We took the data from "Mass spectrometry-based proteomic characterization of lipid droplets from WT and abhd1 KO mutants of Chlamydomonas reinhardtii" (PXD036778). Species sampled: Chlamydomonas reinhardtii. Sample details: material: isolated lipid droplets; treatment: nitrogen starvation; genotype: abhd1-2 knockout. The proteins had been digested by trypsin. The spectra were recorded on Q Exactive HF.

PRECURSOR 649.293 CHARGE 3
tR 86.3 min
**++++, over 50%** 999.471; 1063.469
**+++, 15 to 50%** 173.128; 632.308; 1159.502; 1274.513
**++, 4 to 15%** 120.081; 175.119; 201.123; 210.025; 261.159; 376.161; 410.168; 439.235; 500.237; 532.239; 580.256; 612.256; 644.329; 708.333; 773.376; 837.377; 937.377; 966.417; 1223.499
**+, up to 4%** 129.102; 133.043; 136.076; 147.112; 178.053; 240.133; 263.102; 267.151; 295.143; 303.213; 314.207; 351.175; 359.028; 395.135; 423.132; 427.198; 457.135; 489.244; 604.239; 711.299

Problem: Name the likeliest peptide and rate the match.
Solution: TVLFFDC(cam)PEEEM(ox)EKR (firm, 99%)

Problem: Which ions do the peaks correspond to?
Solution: 999.471: y(8)-CH4SO+, 1063.469: y(8)+, 1159.502: y(9)-CH4SO+, 173.128: a(2)+, 1223.499: y(9)+, 532.239: y(8)++, 837.377: y(6)+, 773.376: y(6)-CH4SO+, 201.123: b(2)+, 612.256: y(9)++, 580.256: y(9)-CH4SO++, 966.417: y(7)+, 500.237: y(8)-CH4SO++, 120.081: imm(F), 708.333: y(5)+, 175.119: y(1)+, 410.168: internal FFD, 423.132: internal FDC(cam), 303.213: y(2)+, 314.207: b(3)+, 133.043: imm(C(cam))

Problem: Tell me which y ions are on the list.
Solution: y1, y2, y5, y6, y7, y8 and y9.

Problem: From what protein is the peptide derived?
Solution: adenylate kinase (CHLRE_01g029750v5, A0A2K3E6L7), residues 165 to 179; number of other genes with the same peptide: 1.